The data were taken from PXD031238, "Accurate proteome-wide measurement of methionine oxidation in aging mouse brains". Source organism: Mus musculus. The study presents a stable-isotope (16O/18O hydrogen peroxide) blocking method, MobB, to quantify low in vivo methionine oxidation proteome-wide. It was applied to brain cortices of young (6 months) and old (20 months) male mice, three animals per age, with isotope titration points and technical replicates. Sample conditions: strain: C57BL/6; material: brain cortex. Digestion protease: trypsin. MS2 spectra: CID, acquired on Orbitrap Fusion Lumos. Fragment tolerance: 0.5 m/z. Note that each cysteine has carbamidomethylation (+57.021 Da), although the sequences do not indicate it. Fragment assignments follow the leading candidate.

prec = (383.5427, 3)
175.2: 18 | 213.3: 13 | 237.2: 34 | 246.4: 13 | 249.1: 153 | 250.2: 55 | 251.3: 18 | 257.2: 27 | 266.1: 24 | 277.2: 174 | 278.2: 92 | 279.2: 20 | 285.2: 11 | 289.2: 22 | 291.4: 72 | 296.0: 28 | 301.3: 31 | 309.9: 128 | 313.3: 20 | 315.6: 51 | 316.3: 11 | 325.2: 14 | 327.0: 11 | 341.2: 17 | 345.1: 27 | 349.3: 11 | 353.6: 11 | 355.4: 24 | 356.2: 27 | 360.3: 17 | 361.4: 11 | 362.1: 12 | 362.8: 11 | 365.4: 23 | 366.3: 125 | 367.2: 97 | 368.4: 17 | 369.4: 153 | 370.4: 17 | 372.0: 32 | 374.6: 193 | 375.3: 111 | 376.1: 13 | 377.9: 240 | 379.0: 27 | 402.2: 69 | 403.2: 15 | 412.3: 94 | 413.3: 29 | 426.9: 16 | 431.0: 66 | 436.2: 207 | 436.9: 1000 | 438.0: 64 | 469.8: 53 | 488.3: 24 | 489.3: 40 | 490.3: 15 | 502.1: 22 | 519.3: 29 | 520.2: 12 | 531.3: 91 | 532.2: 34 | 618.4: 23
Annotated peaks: y2 = 289.2, y4 = 531.3, b5 = 519.3, b6 = 618.4, b6²⁺ = 309.9, b7²⁺ = 374.6, b2-NH3 = 249.1, prec-H2O³⁺ = 377.9, b5 iso1 = 520.2, y4 iso1 = 532.2
ID: QHGPVVELNR
ID confidence: 0.99
PTMs: none; Calculated mass: 1147.6098 Da; Matched intensity: 22%; Cleavages seen: 4 of 9; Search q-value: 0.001; Precursor neutral mass: 1147.606 Da